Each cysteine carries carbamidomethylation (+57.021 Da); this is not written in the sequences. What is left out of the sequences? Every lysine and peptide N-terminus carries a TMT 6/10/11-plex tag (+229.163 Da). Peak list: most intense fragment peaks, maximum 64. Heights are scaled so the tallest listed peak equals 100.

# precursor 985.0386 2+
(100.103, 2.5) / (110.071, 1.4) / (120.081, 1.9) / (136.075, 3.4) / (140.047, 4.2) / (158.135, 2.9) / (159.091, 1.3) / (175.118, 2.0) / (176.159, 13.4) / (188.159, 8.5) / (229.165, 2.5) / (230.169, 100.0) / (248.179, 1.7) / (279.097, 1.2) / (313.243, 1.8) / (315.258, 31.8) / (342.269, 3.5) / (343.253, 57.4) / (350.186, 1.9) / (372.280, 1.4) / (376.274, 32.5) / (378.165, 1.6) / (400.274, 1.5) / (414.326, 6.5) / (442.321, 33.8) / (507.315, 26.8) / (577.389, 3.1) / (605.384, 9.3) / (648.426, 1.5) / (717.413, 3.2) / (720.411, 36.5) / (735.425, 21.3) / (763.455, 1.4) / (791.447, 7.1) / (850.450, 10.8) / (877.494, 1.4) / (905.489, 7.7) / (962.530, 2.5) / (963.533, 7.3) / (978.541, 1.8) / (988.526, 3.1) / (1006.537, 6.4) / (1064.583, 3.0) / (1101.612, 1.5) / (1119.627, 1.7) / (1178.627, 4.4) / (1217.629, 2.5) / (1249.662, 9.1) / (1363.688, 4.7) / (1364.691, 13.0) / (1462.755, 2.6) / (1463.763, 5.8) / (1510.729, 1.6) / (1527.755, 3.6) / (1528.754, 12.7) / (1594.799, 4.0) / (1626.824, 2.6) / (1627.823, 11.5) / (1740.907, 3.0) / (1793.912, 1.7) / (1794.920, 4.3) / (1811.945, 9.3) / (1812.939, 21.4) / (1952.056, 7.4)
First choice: IVYDANTIDEVMK [0.99]
PTMs: only the fixed ones | Precursor mass error: -0.9 ppm | Share of listed intensity explained: 77% | Cleavages seen: 12 of 12 | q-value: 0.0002 | Protein: Tudor domain-containing protein (NEMVEDRAFT_v1g246510, A7SP53) | Residues: 645-657 | Species: Nematostella vectensis | Precursor neutral mass: 1968.063 Da
Matched peaks:
immonium Y	136.075
intact tag	230.169
internal YD	279.097
a(1)	315.258
b(1)	343.253
y(1)	376.274
internal VYD	378.165
a(2)	414.326
b(2)	442.321
y(2)	507.315
a(3)	577.389
b(3)	605.384
y(4)-H2O	717.413
b(4)	720.411
y(4)	735.425
a(5)	763.455
b(5)	791.447
y(5)	850.450
a(6)	877.494
b(6)	905.489
y(6)	963.533
a(7)	978.541
b(7)-H2O	988.526
b(7)	1006.537
y(7)	1064.583
b(8)-H2O	1101.612
b(8)	1119.627
y(8)	1178.627
b(9)-NH3	1217.629
y(9)	1249.662
b(10)	1363.688
y(10)	1364.691
b(11)	1462.755
y(11)-NH3	1510.729
y(11)	1527.755
y(12)	1626.824

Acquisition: This sample is of Nematostella vectensis origin. Experimental condition: material: decellularized mesoglea (extracellular matrix). The peptides come from proteins digested with trypsin. The data come from Q Exactive.